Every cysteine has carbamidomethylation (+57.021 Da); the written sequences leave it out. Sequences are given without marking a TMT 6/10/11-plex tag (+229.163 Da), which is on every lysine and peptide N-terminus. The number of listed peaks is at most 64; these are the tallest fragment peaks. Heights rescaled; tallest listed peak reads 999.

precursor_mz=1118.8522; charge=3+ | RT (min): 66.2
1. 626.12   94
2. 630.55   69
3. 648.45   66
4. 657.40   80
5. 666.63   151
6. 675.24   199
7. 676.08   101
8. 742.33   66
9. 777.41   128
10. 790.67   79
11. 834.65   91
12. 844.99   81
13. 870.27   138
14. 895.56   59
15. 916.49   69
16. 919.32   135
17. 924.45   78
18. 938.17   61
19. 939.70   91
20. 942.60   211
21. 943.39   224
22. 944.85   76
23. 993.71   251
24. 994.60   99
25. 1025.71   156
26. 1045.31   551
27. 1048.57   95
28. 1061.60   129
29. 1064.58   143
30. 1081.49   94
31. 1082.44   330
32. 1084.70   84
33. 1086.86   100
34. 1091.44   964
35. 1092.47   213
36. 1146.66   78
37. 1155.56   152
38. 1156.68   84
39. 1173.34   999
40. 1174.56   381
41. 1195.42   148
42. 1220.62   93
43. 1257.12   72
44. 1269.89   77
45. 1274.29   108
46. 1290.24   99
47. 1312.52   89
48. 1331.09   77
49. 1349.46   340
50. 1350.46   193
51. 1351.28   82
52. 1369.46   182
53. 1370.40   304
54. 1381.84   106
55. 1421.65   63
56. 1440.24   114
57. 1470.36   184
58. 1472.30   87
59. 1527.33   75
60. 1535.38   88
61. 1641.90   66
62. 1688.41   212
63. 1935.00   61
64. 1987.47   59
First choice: EDGQWAEQPVTGCSCAPGFEAAEGNTK
Chance of being right: 0.99
Modified residues: only the fixed ones
Elemental formula: C136[13C]8H218N36[15N]2O50S2
Calculated monoisotopic mass: 3353.5335 Da
Mass error: +0.4 ppm
Explained intensity: 45%
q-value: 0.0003
Observed mass: 3353.535 Da
Order not shown by the fragments: E1-E7, P9-V10, G12-C13, C15-A16, P17-G18, F19-E20, A21-K27
Peaks accounted for:
- 675.24: y11++
- 790.67: y13++
- 834.65: y14++
- 919.32: y7
- 943.39: y16++
- 1045.31: b7
- 1082.44: y19-H2O++
- 1091.44: y19++
- 1155.56: y20++
- 1173.34: b8
- 1195.42: y9
- 1349.46: y11
- 1350.46: y11 M+1
- 1369.46: b10

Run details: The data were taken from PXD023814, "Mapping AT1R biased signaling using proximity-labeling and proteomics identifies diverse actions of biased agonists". The origin of the sample is Homo sapiens. Experimental condition: material: cells (streptavidin-enriched proximity-labeled proteins); genotype: doxycycline-inducible AT1R-APEX overexpression; extract: biotin-streptavidin enrichment; method: TMT multiplexed labeling, Orbitrap. Protease for the digest: trypsin. Frag. method: CID. Fragments were measured at unit resolution, so match them within 0.5 m/z.